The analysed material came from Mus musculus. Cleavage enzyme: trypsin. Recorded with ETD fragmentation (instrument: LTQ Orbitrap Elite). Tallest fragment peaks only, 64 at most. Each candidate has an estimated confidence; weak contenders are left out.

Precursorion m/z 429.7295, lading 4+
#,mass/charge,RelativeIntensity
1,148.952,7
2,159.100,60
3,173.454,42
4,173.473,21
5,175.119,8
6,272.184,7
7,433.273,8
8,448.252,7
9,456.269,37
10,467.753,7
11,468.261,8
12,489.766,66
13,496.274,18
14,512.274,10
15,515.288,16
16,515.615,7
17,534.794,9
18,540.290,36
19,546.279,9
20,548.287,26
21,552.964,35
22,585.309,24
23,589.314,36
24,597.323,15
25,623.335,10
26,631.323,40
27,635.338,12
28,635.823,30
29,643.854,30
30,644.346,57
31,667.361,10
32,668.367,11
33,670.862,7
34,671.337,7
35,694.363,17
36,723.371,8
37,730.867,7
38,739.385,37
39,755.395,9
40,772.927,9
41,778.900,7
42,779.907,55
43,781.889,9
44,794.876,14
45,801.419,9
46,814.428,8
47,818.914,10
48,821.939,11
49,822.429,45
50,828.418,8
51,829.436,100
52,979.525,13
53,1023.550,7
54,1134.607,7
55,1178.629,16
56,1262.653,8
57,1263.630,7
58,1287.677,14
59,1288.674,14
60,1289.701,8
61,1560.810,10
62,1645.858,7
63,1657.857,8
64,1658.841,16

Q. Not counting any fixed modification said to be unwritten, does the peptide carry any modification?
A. Negative.

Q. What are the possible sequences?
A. GDPPRGPAGRGPESPLR, 99%

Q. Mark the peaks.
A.
489.766 c10²⁺
159.100 z1
779.907 c16²⁺
822.429 c9
631.323 c13²⁺
456.269 z4
739.385 z7
540.290 c5
589.314 z12²⁺
548.287 z16³⁺
585.309 z5
694.363 c7
1178.629 z12+H
821.939 z16²⁺
667.361 z13²⁺
512.274 z10²⁺
723.371 c15²⁺
175.119 y1
448.252 z8²⁺
1023.550 z10
272.184 z2

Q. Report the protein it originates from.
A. Junction-mediating and -regulatory protein (Jmy, Q9QXM1), residues 117 to 133.